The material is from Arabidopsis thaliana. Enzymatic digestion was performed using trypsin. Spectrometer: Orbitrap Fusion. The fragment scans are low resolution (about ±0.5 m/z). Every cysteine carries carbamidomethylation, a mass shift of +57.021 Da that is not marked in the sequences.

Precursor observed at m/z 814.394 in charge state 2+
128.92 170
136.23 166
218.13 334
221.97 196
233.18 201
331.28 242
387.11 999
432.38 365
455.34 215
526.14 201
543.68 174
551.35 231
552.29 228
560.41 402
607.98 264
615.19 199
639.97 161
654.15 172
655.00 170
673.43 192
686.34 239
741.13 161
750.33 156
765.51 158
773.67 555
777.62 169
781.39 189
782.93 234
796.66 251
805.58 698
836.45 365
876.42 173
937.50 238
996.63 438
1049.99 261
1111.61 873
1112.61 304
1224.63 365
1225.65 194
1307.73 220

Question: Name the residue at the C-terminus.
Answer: Lysine, written K.

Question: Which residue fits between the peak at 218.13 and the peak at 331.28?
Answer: The gap is 113.15, which matches leucine or isoleucine (L/I), residue mass 113.08.

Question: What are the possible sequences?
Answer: {"QQM(ox)IDCYIQTLAK": 0.99}

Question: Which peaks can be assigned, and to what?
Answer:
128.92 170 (unassigned)
136.23 166 (imm Y)
218.13 334 (y2)
221.97 196 (unassigned)
233.18 201 (unassigned)
331.28 242 (y3)
387.11 999 (b3-NH3)
432.38 365 (y4)
455.34 215 (unassigned)
526.14 201 (unassigned)
543.68 174 (unassigned)
551.35 231 (unassigned)
552.29 228 (unassigned)
560.41 402 (y5)
607.98 264 (unassigned)
615.19 199 (b5-NH3)
639.97 161 (unassigned)
654.15 172 (unassigned)
655.00 170 (unassigned)
673.43 192 (y6)
686.34 239 (y11^2)
741.13 161 (unassigned)
750.33 156 (y12^2)
765.51 158 (unassigned)
773.67 555 (unassigned)
777.62 169 (unassigned)
781.39 189 (unassigned)
782.93 234 (unassigned)
796.66 251 (unassigned)
805.58 698 (p-H2O^2)
836.45 365 (y7)
876.42 173 (unassigned)
937.50 238 (b7-H2O)
996.63 438 (y8)
1049.99 261 (unassigned)
1111.61 873 (y9)
1112.61 304 (y9 isotope)
1224.63 365 (y10)
1225.65 194 (y10 isotope)
1307.73 220 (unassigned)